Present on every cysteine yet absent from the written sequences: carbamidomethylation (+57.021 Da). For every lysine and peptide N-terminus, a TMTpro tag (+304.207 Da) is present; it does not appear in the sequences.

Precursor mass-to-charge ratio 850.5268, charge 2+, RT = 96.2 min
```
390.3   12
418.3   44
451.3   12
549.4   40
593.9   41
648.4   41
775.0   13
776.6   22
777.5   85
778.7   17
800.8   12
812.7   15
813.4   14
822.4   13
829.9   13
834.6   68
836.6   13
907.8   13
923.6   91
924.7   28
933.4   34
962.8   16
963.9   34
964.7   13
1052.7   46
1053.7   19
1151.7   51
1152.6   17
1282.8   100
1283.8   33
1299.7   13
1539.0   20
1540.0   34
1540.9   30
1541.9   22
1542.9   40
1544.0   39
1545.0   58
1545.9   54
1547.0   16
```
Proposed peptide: LMVEPLQAILIR, strong, 90%
Elemental formula: C72[13C]7H139N17[15N]2O19S | Theoretical neutral mass: 1699.0391 Da | Error: -0.0 ppm | Bond coverage: 5 of 11 | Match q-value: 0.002 | From protein: Cullin-2 (CUL2, Q13617) | Protein's organism: Homo sapiens | Precursor neutral mass: 1699.039 Da | Order not fixed by the main ion series: P5-I9, L10-R12
Peak identities:
mz,ion
390.3,a_1
418.3,b_1
549.4,b_2
648.4,b_3
777.5,b_4
778.7,b_4 M+1
923.6,y_8
924.7,y_8 M+1
1052.7,y_9
1053.7,y_9 M+1
1151.7,y_10
1152.6,y_10 M+1
1282.8,y_11
1283.8,y_11 M+1
1299.7,b_9

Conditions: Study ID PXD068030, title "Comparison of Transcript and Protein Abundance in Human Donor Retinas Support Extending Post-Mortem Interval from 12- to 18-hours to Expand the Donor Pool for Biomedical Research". The sample was obtained from Homo sapiens. The sample: material: retina (macular punch inferior to fovea); mixed in multiplex: post-mortem interval 12 h and 18 h, 7 donors; fraction: high pH fraction 33% acetonitrile. Digestion: trypsin. Acquired on Orbitrap Eclipse with CID. Fragment masses are of low resolution, good to about 0.5 m/z.